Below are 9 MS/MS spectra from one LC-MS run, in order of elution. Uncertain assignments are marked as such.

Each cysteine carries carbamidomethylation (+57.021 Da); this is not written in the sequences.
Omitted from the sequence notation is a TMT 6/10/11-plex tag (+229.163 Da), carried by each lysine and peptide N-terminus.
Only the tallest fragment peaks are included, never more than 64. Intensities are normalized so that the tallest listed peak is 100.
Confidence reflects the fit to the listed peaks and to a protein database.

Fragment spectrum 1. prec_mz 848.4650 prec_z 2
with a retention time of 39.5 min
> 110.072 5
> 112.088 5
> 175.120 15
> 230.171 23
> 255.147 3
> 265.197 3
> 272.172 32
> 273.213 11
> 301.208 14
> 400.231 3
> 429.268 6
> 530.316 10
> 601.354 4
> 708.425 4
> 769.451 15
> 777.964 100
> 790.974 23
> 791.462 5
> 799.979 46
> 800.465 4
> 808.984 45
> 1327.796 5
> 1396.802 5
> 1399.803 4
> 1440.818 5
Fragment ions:
y1+: 175.120
y2+: 272.172
b1+: 301.208
b2+: 429.268
b3+: 530.316
b4+: 601.354
y2-NH3+: 255.147
a1+: 273.213
immonium R-NH3: 112.088
intact tag: 230.171
Sequences that fit:
  AQTAPTKTS[Phospho]PR | more likely than not
  AQTAPT[Phospho]KTSPR | less likely
  AQTAPTKT[Phospho]SPR | less likely
Protein's organism: Mus musculus
Measured neutral mass: 1694.915 Da

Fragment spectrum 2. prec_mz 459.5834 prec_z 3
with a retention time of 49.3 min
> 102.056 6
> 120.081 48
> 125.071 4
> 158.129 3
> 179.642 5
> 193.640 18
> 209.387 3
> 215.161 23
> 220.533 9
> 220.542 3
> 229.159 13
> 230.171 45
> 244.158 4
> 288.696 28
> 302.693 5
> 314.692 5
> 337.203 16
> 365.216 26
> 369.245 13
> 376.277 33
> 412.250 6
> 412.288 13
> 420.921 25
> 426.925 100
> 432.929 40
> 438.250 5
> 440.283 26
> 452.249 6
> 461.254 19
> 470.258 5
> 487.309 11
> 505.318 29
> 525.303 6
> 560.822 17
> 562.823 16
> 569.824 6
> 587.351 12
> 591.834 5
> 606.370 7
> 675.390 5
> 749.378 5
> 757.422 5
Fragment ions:
y1+: 376.277
y2+: 505.318
y3+: 606.370
b1++: 193.640
b2++: 229.159
b3++: 302.693
y2-H2O+: 487.309
y2-H2O++: 244.158
y4-H3PO4+: 675.390
b2-NH3+: 440.283
b3-NH3+: 587.351
b4-H3PO4++: 337.203
b6-H3PO4++: 452.249
prec-H3PO4+++: 426.925
immonium E: 102.056
immonium F: 120.081
intact tag: 230.171
Sequences that fit:
  RAFS[Phospho]TEK | almost certain
Protein's organism: Mus musculus
Measured neutral mass: 1375.728 Da

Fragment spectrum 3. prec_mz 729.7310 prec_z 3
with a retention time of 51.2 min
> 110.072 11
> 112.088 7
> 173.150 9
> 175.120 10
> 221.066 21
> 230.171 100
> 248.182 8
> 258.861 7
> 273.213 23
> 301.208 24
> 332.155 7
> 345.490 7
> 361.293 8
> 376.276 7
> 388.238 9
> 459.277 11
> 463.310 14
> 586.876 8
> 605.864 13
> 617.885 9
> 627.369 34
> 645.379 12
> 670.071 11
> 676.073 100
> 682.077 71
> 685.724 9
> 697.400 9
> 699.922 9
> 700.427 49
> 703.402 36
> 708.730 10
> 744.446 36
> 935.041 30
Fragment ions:
y1+: 376.276
y2+: 463.310
b1+: 301.208
b2+: 388.238
b3+: 459.277
y5-CH4SO+: 744.446
b5-H3PO4+: 627.369
b8-H3PO4++: 605.864
a1+: 273.213
intact tag: 230.171
Sequences that fit:
  ASAVS[Phospho]PEKAPM[Oxidation]TSK | more likely than not
  ASAVSPEKAPM[Oxidation]T[Phospho]SK | less likely
Protein's organism: Mus musculus
Measured neutral mass: 2186.171 Da

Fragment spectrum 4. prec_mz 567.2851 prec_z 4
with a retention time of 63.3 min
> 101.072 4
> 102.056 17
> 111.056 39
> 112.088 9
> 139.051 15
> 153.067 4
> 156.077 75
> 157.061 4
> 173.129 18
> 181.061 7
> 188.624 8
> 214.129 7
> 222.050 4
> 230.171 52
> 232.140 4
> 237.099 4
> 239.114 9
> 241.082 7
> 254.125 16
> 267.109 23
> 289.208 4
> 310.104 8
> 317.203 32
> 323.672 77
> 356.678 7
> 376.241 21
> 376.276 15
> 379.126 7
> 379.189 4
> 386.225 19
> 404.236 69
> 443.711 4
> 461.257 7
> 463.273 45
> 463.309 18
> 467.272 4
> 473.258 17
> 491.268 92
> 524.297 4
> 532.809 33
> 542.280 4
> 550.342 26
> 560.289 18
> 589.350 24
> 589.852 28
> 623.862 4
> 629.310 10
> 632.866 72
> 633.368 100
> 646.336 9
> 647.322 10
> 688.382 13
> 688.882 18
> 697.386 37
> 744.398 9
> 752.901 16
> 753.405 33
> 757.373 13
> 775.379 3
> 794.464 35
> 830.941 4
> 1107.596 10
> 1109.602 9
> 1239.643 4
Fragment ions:
y1+: 376.276
y2+: 463.309
y3+: 550.342
y5+: 794.464
y7++: 532.809
y8++: 589.350
y9++: 632.866
y10++: 697.386
b1+: 317.203
b2+: 404.236
b3+: 491.268
y6-NH3++: 467.272
y7-NH3++: 524.297
y9-H2O++: 623.862
y10-H2O++: 688.382
y11-NH3++: 752.901
b2-H2O+: 386.225
b3-H2O+: 473.258
b4-H3PO4+: 560.289
b5-H3PO4+: 647.322
b6-H3PO4+: 775.379
a1+: 289.208
a2+: 376.241
a3+: 463.273
immonium Q: 101.072
immonium E: 102.056
immonium R-NH3: 112.088
intact tag: 230.171
y8++ M+1: 589.852
y9++ M+1: 633.368
y10-H2O++ M+1: 688.882
Sequences that fit:
  SSSS[Phospho]SQESLNRPFSSK | about even
  SSSSS[Phospho]QESLNRPFSSK | less likely
  SSSSSQES[Phospho]LNRPFSSK | less likely
Protein's organism: Mus musculus
Measured neutral mass: 2265.111 Da

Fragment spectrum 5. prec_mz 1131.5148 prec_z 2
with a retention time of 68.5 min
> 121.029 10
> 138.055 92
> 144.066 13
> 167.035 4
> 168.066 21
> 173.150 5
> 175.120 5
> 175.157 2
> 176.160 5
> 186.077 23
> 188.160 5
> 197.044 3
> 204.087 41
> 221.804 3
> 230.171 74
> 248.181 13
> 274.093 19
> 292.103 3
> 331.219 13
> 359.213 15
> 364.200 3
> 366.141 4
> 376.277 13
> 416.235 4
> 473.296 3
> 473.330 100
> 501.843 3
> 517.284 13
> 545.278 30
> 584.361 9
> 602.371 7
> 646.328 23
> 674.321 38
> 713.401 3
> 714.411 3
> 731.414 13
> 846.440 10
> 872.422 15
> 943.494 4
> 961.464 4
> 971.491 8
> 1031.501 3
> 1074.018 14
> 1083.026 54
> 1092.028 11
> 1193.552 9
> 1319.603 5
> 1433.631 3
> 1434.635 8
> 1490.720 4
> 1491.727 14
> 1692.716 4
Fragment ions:
y1+: 376.277
y2+: 473.330
y3+: 602.371
y4+: 731.414
y5+: 846.440
y6+: 961.464
b1+: 359.213
b2+: 416.235
b3+: 545.278
b4+: 674.321
b6+: 872.422
b7+: 971.491
y3-H2O+: 584.361
y4-H2O+: 713.401
y8-H3PO4+: 1193.552
y11-H3PO4+: 1490.720
b11-H3PO4+: 1433.631
a1+: 331.219
a3+: 517.284
a4+: 646.328
a7+: 943.494
intact tag: 230.171
Sequences that fit:
  EGEEPTVYS[Phospho]DDEEPK | almost certain
Protein's organism: Mus musculus
Measured neutral mass: 2261.015 Da

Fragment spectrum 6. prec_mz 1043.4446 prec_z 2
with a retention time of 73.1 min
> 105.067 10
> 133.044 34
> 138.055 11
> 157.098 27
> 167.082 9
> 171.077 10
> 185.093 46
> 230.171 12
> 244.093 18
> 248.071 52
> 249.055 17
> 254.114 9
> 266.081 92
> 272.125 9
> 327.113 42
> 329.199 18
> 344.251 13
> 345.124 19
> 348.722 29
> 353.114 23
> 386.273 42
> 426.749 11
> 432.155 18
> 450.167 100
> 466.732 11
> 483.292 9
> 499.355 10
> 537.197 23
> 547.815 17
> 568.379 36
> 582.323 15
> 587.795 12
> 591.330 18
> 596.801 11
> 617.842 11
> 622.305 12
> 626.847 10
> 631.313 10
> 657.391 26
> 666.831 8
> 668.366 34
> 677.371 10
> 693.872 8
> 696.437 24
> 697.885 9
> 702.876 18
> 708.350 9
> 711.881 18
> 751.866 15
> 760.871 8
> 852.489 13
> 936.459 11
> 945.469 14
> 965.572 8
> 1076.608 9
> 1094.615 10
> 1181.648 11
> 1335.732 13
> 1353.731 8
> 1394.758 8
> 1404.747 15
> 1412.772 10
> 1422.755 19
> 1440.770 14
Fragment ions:
y2+: 266.081
y3+: 353.114
y4+: 450.167
y5+: 537.197
b1+: 386.273
b2+: 499.355
y2-H2O+: 248.071
y4-H2O+: 432.155
b3-H3PO4+: 568.379
b4-H3PO4+: 696.437
b8-H3PO4++: 596.801
int SPS-H2O: 254.114
int SPS: 272.125
int PSC-H2O: 327.113
int PSC: 345.124
immonium C(cam): 133.044
intact tag: 230.171
Sequences that fit:
  RLS[Phospho]QSS[Phospho]LESATSPSCS | about even
  RLS[Phospho]QS[Phospho]SLESATSPSCS | less likely
  RLS[Phospho]QSSLESAT[Phospho]SPSCS | less likely
  RLS[Phospho]QSSLES[Phospho]ATSPSCS | less likely
Protein's organism: Mus musculus
Measured neutral mass: 2084.875 Da

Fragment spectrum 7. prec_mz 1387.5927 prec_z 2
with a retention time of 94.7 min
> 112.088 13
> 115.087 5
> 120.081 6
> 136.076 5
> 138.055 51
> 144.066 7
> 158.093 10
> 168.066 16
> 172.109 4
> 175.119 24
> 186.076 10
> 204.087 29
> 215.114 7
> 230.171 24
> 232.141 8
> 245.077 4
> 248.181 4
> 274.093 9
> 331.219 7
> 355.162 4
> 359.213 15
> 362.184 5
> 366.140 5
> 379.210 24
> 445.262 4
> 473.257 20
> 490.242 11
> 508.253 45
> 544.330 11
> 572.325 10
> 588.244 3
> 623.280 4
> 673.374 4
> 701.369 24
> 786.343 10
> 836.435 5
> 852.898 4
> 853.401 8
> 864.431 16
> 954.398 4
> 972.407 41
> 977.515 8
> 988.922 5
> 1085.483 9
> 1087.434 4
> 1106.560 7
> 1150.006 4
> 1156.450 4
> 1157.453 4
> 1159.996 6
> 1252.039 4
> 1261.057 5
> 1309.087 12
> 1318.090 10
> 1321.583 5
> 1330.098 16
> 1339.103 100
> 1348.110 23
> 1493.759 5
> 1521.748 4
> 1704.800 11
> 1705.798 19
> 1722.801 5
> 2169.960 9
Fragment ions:
y1+: 175.119
y2+: 232.141
y3+: 379.210
y4+: 508.253
y5+: 623.280
y6+: 786.343
y8+: 972.407
y9+: 1087.434
b1+: 359.213
b2+: 473.257
b3+: 572.325
b4+: 701.369
b5+: 864.431
b6+: 977.515
b7+: 1106.560
y1-NH3+: 158.093
y2-NH3+: 215.114
y3-NH3+: 362.184
y4-H2O+: 490.242
y8-H2O+: 954.398
y10-H3PO4+: 1156.450
b12-H3PO4+: 1704.800
b12-H3PO4++: 852.898
a1+: 331.219
a2+: 445.262
a3+: 544.330
a4+: 673.374
a5+: 836.435
int DE: 245.077
immonium R-NH3: 112.088
immonium F: 120.081
immonium Y: 136.076
intact tag: 230.171
b12-H3PO4++ M+1: 853.401
y10-H3PO4+ M+1: 1157.453
b12-H3PO4+ M+1: 1705.798
Sequences that fit:
  ENVEYIEREES[Phospho]DGEYDEFGR | almost certain
Protein's organism: Mus musculus
Measured neutral mass: 2773.171 Da

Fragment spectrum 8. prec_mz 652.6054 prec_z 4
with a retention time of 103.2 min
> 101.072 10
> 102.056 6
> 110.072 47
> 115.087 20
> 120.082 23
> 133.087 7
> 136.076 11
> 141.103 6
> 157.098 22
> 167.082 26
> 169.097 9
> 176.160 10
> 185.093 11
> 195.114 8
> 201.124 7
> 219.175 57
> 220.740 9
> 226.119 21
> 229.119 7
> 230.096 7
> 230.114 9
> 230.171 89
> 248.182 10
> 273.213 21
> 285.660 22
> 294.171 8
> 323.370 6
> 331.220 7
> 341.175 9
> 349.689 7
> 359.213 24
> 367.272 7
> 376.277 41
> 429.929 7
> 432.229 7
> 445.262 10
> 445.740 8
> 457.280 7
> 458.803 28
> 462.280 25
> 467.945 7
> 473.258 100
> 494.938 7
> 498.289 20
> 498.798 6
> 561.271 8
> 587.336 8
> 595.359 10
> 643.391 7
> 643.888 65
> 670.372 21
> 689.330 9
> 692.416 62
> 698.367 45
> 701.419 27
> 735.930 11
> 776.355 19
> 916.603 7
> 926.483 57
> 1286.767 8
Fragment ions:
y1+: 376.277
y2++: 367.272
b1+: 359.213
b2+: 473.258
b4+: 698.367
b6+: 926.483
y5-H3PO4+: 916.603
y5-H3PO4++: 458.803
y7-H3PO4++: 595.359
y8-H3PO4+: 1286.767
y8-H3PO4++: 643.888
y9-H3PO4++: 692.416
y10-H3PO4++: 735.930
a1+: 331.220
a2+: 445.262
a4+: 670.372
int SP-CO: 157.098
int SP-H2O: 167.082
int SP: 185.093
int PP: 195.114
int IS: 201.124
int PQ: 226.119
int LD: 229.119
immonium Q: 101.072
immonium E: 102.056
intact tag: 230.171
Sequences that fit:
  ENPQLDISPPCLGGS[Phospho]KK | almost certain
Protein's organism: Mus musculus
Measured neutral mass: 2606.392 Da

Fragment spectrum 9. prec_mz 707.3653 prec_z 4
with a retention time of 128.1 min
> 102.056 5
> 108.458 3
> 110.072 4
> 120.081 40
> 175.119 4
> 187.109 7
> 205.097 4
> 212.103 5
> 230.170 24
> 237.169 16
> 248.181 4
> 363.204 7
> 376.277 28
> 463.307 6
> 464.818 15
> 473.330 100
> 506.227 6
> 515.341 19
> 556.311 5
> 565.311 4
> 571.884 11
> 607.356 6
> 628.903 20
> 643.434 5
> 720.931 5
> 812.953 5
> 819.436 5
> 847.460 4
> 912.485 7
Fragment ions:
y1+: 376.277
y2+: 473.330
y2++: 237.169
y4+: 643.434
b4++: 464.818
b5++: 515.341
b6++: 571.884
b7++: 628.903
b9-H3PO4++: 720.931
int FG: 205.097
immonium E: 102.056
immonium F: 120.081
intact tag: 230.170
Sequences that fit:
  KIVETINS[Phospho]DSDS[Phospho]EFGIPK | about even
  KIVETINS[Phospho]DS[Phospho]DSEFGIPK | less likely
  KIVETINSDS[Phospho]DS[Phospho]EFGIPK | less likely
Protein's organism: Mus musculus
Measured neutral mass: 2825.432 Da

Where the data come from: Sample source (organism): Mus musculus. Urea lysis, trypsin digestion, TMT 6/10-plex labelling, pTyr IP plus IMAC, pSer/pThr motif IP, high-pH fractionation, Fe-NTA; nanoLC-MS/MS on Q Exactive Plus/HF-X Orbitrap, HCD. The sample: method: TMT labelled, phosphopeptide enrichment, LC-MS/MS. The digesting enzyme was trypsin. Frag. method: HCD.